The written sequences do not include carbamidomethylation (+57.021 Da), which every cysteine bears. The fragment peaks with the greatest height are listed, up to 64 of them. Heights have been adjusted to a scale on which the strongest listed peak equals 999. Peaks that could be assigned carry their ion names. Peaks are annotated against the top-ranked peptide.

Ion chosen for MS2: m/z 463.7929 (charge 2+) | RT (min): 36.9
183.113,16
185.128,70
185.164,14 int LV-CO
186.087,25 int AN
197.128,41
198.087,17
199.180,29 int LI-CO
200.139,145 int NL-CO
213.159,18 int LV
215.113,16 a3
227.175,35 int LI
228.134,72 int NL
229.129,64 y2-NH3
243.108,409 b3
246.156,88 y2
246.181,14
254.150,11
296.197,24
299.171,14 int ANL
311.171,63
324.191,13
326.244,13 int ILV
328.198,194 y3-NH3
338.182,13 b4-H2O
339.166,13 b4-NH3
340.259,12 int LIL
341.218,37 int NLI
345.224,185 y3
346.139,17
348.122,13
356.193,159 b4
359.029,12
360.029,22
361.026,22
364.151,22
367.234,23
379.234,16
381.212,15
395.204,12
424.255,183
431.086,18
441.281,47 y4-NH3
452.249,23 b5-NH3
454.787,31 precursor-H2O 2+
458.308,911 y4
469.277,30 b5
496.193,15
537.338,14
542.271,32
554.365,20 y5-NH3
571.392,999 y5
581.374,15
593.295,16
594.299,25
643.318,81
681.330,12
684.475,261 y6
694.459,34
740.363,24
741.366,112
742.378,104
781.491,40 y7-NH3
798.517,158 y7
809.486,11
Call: GANLILVAR (secure, 99%)
PTMs: none | Calculated mass: 925.5709 Da | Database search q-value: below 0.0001 | Protein: 3-dehydrosphinganine reductase (CTHT_0022810, G0S4H2) | Organism: Chaetomium thermophilum | Measured neutral mass: 925.571 Da | Order not fixed by the main ion series: G1-A2, A8-R9

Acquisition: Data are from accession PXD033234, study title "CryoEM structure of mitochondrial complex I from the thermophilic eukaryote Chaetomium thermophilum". Sample: Thermochaetoides thermophila. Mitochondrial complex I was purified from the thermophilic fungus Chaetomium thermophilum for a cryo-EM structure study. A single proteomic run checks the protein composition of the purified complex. Recorded for this sample: material: purified mitochondrial complex I. Protease: trypsin. The fragmentation method was HCD, and the measurements were made on Orbitrap Fusion Lumos.